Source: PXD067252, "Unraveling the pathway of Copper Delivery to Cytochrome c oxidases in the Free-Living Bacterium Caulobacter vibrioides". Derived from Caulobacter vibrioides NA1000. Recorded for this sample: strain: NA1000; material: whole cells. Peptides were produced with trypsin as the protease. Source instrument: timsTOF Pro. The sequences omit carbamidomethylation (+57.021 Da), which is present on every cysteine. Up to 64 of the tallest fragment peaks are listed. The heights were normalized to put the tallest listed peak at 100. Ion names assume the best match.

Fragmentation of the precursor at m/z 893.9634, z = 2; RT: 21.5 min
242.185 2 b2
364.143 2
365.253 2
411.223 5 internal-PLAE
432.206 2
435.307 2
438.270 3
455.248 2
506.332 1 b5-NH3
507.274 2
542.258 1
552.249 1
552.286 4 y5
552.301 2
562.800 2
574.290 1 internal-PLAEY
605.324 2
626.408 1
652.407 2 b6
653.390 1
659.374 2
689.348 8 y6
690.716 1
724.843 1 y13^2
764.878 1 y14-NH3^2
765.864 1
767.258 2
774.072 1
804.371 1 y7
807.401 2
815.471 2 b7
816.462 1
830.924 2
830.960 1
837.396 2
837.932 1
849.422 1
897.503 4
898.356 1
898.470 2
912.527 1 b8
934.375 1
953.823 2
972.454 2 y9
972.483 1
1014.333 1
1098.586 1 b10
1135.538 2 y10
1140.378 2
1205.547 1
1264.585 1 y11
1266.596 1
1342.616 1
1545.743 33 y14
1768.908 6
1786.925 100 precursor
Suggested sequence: LKPLAEYPADHPNHGK (99%)
Mods: none | Calculated mass: 1785.9162 Da | Precursor mass error: -2.2 ppm | Intensity explained: 71% | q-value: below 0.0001 | Source protein: DUF1330 domain-containing protein (CCNA_03572, A0A0H3CCJ9) | Position in protein: 31-46 | Taxon: Caulobacter vibrioides